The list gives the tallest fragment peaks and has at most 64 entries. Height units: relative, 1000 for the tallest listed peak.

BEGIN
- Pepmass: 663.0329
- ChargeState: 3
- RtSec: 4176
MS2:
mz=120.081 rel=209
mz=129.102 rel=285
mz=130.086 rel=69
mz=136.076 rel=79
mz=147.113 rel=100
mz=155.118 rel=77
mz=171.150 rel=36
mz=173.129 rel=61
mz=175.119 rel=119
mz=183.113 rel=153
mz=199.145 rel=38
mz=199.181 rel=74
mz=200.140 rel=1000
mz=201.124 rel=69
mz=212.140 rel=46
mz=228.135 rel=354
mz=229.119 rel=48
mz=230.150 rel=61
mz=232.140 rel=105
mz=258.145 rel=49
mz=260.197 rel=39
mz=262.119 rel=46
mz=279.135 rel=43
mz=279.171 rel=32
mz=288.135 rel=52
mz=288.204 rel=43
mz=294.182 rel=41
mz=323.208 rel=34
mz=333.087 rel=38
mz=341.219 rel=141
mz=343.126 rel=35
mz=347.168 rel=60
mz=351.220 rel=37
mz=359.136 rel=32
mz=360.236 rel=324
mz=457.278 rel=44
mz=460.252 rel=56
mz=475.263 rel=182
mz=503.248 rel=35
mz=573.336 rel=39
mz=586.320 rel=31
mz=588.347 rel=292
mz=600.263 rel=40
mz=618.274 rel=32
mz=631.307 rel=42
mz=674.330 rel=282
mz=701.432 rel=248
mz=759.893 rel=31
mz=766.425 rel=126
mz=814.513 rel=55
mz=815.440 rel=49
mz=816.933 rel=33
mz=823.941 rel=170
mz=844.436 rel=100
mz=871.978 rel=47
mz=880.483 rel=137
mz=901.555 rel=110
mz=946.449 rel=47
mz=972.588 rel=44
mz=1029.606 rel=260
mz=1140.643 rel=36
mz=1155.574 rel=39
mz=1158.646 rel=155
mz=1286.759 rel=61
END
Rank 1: NLIDSGTKEGASILLDGRK, near certain
PTMs: none
Monoisotopic mass: 1986.0746 Da
Precursor mass error: +1.2 ppm
Protein match: Methylmalonate-semialdehyde/malonate-semialdehyde dehydrogenase [acylating], mitochondrial (ALDH6A1, Q02252)
Order taken from the database: N1-L2, S5-K8, G17-R18
Annotated peaks:
y1-H2O+: 129.102
y1-NH3+: 130.086
y1+: 147.113
int SI-CO: 173.129
int SI-H2O: 183.113
a2+: 200.140
int SI: 201.124
int TK-H2O: 212.140
b2+: 228.135
int ID: 229.119
int TK: 230.150
int KE: 258.145
b3-H2O+: 323.208
b3+: 341.219
y6++: 351.220
y3+: 360.236
y4+: 475.263
y5+: 588.347
y6+: 701.432
y15++: 766.425
y7+: 814.513
y16++: 823.941
y17++: 880.483
y8+: 901.555
y9+: 972.588
y10+: 1029.606
y11-H2O+: 1140.643
b12-H2O+: 1155.574
y11+: 1158.646

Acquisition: Derived from Homo sapiens. Sample details: clinical group: histologically normal; time: fetal; material: liver; extract: basic reversed-phase peptide fractionation; method: basic reversed-phase fractionation, LTQ Orbitrap Elite; fraction: 11. Fragmentation | HCD.